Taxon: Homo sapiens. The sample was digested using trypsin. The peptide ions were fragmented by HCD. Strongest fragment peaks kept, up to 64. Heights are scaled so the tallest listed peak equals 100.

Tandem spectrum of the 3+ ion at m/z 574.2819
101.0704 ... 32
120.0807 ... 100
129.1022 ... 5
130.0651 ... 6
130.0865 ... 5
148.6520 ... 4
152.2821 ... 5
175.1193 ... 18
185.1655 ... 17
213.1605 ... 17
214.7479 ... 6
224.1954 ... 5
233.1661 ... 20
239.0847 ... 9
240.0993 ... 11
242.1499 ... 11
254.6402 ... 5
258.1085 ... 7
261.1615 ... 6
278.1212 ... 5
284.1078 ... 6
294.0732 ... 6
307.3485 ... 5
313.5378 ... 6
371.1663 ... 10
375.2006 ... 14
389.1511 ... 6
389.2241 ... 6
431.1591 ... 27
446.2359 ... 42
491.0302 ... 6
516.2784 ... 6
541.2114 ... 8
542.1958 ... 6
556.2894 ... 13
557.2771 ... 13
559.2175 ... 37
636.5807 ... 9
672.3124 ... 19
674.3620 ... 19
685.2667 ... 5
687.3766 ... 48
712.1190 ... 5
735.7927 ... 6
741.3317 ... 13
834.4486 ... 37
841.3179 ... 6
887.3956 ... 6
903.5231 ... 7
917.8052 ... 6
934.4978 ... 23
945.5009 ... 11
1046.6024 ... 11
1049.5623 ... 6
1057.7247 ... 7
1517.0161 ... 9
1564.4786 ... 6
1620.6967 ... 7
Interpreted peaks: 175.1193 y1 +R, 375.2006 y3 +AE, 446.2359 y4 +A, 687.3766 y6 +LQ, 834.4486 y7 +F, 431.1591 b3 +[Acetyl]-QME, 559.2175 b4 +Q, 672.3124 b5 +I, 887.3956 b7 +SQ, 556.2894 y5-H2O, 557.2771 y5-NH3, 284.1078 b2-H2O, 541.2114 b4-H2O, 542.1958 b4-NH3, 741.3317 b6-H2O, 233.1661 internal FL-CO, 240.0993 internal EQ-H2O, 242.1499 internal QI, 258.1085 internal EQ, 261.1615 internal FL, 389.1511 internal MEQ, 101.0704 imm Q, 120.0807 imm F
Putative IDs:
  [Acetyl]-QMEQISQFLQAAER, probability 0.99
Theoretical neutral mass: 1719.8250 Da
Matched intensity: 64%
Bonds covered: 8 of 13